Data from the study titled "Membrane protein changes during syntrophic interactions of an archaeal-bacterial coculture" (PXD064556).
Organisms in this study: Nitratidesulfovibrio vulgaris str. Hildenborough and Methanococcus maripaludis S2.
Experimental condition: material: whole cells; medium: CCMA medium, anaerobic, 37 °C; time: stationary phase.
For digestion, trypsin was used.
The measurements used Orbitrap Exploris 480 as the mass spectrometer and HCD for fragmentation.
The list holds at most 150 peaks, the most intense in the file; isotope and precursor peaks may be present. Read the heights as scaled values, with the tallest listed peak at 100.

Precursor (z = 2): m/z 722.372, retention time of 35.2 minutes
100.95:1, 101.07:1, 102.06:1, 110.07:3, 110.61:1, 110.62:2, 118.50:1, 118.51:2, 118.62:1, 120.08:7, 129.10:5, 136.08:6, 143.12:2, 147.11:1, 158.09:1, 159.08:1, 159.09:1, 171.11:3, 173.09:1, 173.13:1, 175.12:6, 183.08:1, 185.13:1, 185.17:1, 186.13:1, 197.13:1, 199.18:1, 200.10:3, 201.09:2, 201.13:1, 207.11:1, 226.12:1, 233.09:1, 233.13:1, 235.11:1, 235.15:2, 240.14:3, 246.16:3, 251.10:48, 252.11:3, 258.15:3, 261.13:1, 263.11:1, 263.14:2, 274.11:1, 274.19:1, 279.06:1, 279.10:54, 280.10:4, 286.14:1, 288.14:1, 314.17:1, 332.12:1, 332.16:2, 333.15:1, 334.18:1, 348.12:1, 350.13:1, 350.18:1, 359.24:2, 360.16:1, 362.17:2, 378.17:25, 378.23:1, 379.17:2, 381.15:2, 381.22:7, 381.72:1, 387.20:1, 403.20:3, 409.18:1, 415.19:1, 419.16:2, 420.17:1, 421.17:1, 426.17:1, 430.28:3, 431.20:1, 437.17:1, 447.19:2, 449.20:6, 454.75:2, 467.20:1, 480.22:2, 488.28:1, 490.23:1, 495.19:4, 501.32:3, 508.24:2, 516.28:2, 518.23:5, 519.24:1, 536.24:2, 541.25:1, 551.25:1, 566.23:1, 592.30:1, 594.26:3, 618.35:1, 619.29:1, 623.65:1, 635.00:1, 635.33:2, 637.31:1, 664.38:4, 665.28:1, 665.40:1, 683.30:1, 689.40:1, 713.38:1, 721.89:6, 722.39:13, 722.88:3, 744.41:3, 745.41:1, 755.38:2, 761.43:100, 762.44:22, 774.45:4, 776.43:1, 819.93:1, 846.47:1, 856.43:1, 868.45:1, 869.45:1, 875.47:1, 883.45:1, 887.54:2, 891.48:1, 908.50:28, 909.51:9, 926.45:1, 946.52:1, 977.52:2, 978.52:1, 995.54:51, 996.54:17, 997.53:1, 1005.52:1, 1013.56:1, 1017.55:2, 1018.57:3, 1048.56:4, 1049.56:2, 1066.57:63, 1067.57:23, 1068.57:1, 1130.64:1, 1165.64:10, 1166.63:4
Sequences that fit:
  DYVASFPYAAIAR (0.99)
Modifications: none
Elemental formula: C68H98N16O19
Matched intensity: 80%
Bond coverage: 11 of 12
Protein: ABC transporter, periplasmic substrate-binding protein (DVU_3162, Q725I7)
Annotation:
* 175.12 = y1
* 246.16 = y2
* 359.24 = y3
* 430.28 = y4
* 501.32 = y5
* 664.38 = y6
* 761.43 = y7
* 381.22 = y7 2+
* 908.50 = y8
* 454.75 = y8 2+
* 995.54 = y9
* 1066.57 = y10
* 1165.64 = y11
* 279.10 = b2
* 378.17 = b3
* 449.20 = b4
* 536.24 = b5
* 683.30 = b6
* 158.09 = y1-NH3
* 744.41 = y7-NH3
* 891.48 = y8-NH3
* 977.52 = y9-H2O
* 1048.56 = y10-H2O
* 360.16 = b3-H2O
* 431.20 = b4-H2O
* 518.23 = b5-H2O
* 251.10 = a2
* 508.24 = a5
* 143.12 = VA-CO internal
* 159.08 = AS internal
* 171.11 = VA internal
* 185.13 = AI internal
* 233.13 = PY-CO internal
* 235.15 = YV-CO internal
* 240.14 = VAS-H2O internal
* 258.15 = VAS internal
* 261.13 = PY internal
* 263.14 = YV internal
* 332.16 = SFP internal
* 334.18 = YVA internal
* 516.28 = PYAAI internal
* 120.08 = Imm-F
* 136.08 = Imm-Y
* 252.11 = a2 iso1
* 280.10 = b2 iso1
* 379.17 = b3 iso1
* 381.72 = y7 2+ iso1
* 745.41 = y7-NH3 iso1
* 762.44 = y7 iso1
* 909.51 = y8 iso1
* 996.54 = y9 iso1
* 997.53 = y9 iso2
* 1049.56 = y10-H2O iso1
* 1067.57 = y10 iso1
* 1068.57 = y10 iso2
* 1166.63 = y11 iso1